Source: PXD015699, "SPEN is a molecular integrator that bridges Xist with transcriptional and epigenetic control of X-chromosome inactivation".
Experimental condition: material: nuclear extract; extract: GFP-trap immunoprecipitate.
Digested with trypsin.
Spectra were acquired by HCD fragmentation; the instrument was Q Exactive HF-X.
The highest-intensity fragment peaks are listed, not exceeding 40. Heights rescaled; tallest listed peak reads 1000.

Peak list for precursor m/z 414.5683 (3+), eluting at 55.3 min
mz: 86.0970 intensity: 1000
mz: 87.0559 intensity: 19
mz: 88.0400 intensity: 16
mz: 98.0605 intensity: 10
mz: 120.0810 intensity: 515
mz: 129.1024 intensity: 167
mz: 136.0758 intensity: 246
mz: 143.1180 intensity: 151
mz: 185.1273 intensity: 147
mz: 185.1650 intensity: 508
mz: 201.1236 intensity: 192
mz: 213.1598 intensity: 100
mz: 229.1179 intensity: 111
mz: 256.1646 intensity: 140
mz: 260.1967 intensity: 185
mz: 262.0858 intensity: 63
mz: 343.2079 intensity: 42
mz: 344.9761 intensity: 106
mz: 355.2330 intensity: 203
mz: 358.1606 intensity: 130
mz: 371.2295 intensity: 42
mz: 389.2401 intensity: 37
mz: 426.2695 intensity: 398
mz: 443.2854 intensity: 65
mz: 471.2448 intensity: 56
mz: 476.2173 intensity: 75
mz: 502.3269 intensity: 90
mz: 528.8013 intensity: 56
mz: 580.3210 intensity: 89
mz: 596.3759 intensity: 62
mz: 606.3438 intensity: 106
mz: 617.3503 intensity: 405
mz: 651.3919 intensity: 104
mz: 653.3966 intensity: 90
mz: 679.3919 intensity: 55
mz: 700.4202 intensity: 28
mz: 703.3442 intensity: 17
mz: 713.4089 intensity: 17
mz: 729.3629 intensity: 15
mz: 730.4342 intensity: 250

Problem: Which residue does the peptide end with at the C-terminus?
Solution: Arginine, R.

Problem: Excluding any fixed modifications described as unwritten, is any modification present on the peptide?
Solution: Affirmative: oxidation on M3 and a heavy SILAC label on R12.

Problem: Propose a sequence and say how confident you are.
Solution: TLM(ox)NLGGLAVAR(+10)
ID confidence: very strong, 99%
Other possibilities: -

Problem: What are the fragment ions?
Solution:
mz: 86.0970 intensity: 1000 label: L/I immonium
mz: 87.0559 intensity: 19 label: N immonium
mz: 88.0400 intensity: 16 label: n/a
mz: 98.0605 intensity: 10 label: n/a
mz: 120.0810 intensity: 515 label: n/a
mz: 129.1024 intensity: 167 label: n/a
mz: 136.0758 intensity: 246 label: n/a
mz: 143.1180 intensity: 151 label: n/a
mz: 185.1273 intensity: 147 label: y(1)
mz: 185.1650 intensity: 508 label: n/a
mz: 201.1236 intensity: 192 label: n/a
mz: 213.1598 intensity: 100 label: n/a
mz: 229.1179 intensity: 111 label: n/a
mz: 256.1646 intensity: 140 label: y(2)
mz: 260.1967 intensity: 185 label: n/a
mz: 262.0858 intensity: 63 label: n/a
mz: 343.2079 intensity: 42 label: n/a
mz: 344.9761 intensity: 106 label: n/a
mz: 355.2330 intensity: 203 label: y(3)
mz: 358.1606 intensity: 130 label: n/a
mz: 371.2295 intensity: 42 label: n/a
mz: 389.2401 intensity: 37 label: n/a
mz: 426.2695 intensity: 398 label: y(4)
mz: 443.2854 intensity: 65 label: n/a
mz: 471.2448 intensity: 56 label: n/a
mz: 476.2173 intensity: 75 label: b(4)
mz: 502.3269 intensity: 90 label: n/a
mz: 528.8013 intensity: 56 label: n/a
mz: 580.3210 intensity: 89 label: n/a
mz: 596.3759 intensity: 62 label: y(6)
mz: 606.3438 intensity: 106 label: n/a
mz: 617.3503 intensity: 405 label: n/a
mz: 651.3919 intensity: 104 label: n/a
mz: 653.3966 intensity: 90 label: y(7)
mz: 679.3919 intensity: 55 label: n/a
mz: 700.4202 intensity: 28 label: n/a
mz: 703.3442 intensity: 17 label: b(7)
mz: 713.4089 intensity: 17 label: n/a
mz: 729.3629 intensity: 15 label: n/a
mz: 730.4342 intensity: 250 label: n/a

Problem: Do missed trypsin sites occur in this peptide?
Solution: No.

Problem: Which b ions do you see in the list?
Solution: b4 and b7.

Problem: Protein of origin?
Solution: Transgelin-2 (Tagln2, Q9WVA4), residues 128 to 139.

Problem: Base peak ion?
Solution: m/z 86.0970 represents L/I immonium, namely the immonium ion of leucine or isoleucine.